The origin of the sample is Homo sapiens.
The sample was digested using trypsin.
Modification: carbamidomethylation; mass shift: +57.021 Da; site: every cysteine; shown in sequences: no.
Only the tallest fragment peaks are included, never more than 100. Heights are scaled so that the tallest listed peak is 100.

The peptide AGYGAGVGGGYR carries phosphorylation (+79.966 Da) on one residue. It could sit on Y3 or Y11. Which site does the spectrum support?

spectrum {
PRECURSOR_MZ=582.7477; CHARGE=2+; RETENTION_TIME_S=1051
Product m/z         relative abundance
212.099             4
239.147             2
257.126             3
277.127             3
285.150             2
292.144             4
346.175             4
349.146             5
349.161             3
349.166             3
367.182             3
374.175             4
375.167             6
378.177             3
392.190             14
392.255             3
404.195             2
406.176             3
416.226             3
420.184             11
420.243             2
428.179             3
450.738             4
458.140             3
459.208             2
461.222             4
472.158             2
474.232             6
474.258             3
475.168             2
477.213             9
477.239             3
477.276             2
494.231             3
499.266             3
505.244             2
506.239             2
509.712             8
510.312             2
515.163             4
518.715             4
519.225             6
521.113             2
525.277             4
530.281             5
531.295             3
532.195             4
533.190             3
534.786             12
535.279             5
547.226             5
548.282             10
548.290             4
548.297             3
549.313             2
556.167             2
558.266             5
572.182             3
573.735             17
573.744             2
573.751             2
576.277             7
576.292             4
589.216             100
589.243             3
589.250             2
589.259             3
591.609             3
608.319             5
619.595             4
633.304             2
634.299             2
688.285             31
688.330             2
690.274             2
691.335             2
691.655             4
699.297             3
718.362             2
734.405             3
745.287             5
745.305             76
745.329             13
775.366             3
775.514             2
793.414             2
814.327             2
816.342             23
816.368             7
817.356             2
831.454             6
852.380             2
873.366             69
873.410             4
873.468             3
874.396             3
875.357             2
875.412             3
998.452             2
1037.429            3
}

The signal assigned to y5+ at 589.216, y7+ at 745.305 and y9+ at 873.366 is compatible with Y11 and not with Y3. So it is Y11: AGYGAGVGGGY(+79.97)R.

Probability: 99%
Fragment assignments:
* 349.146 = b4+
* 420.184 = b5+
* 458.140 = y3-NH3+
* 475.168 = y3+
* 477.213 = b6+
* 515.163 = y4-NH3+
* 518.715 = y10++
* 532.195 = y4+
* 547.226 = y11++
* 548.282 = a7+
* 558.266 = b7-H2O+
* 572.182 = y5-NH3+
* 573.744 = prec-H2O++
* 576.277 = b7+
* 589.216 = y5+
* 633.304 = b8+
* 688.285 = y6+
* 745.305 = y7+
* 816.342 = y8+
* 873.366 = y9+